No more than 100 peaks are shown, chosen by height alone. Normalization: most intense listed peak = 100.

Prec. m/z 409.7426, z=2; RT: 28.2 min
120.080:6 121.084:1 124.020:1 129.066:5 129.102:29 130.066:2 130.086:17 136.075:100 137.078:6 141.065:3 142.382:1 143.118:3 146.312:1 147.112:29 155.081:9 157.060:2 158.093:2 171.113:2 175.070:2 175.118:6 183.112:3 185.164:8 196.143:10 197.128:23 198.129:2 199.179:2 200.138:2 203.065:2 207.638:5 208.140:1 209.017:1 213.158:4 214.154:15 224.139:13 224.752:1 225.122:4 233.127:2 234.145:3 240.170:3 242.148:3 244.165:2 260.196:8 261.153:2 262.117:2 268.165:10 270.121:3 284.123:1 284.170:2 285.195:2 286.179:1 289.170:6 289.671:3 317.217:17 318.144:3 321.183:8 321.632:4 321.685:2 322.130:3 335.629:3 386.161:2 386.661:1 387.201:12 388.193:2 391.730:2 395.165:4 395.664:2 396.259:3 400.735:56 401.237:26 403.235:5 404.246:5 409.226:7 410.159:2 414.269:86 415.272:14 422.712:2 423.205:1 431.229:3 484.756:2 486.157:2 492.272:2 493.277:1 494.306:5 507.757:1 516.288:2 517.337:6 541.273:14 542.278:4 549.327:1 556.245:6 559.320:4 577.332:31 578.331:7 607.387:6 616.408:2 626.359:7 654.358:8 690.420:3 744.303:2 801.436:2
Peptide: QLYPGLK
Match confidence: secure
Bonds covered: 6 of 6 | Protein: Argonaute protein wago-1 (wago-1, Q21770) | Position in protein: 283-289 | Protein's organism: Caenorhabditis elegans | Precursor neutral mass: 817.471 Da | Order not fixed by the main ion series: none
Identified fragments:
y1-H2O	129.102
y1-NH3	130.086
Imm-Y	136.075
Imm-Y iso1	137.078
internal GL-CO	143.118
y1	147.112
internal PG	155.081
internal GL	171.113
y4²⁺	207.638
y4²⁺ iso1	208.140
a2	214.154
b2-H2O	224.139
b2-NH3	225.122
b2	242.148
y2	260.196
internal PGL	268.165
y5²⁺	289.170
y5²⁺ iso1	289.671
y3	317.217
internal YPG	318.144
b3-H2O	387.201
y4-H2O	396.259
precursor-H2O²⁺	400.735
precursor-H2O²⁺ iso1	401.237
y4	414.269
y4 iso1	415.272
internal LYPG	431.229
b5-H2O	541.273
b5-H2O iso1	542.278
y5	577.332
y5 iso1	578.331
b6-H2O	654.358
y6	690.420

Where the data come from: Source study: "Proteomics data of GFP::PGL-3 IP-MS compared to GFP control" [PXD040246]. Organism of origin: Caenorhabditis elegans. The sample: material: embryos; treatment: heat stress (26 °C); extract: GFP-Trap immunoprecipitation. Proteins were subjected to digestion with trypsin. Measured on Orbitrap Exploris 480 (HCD).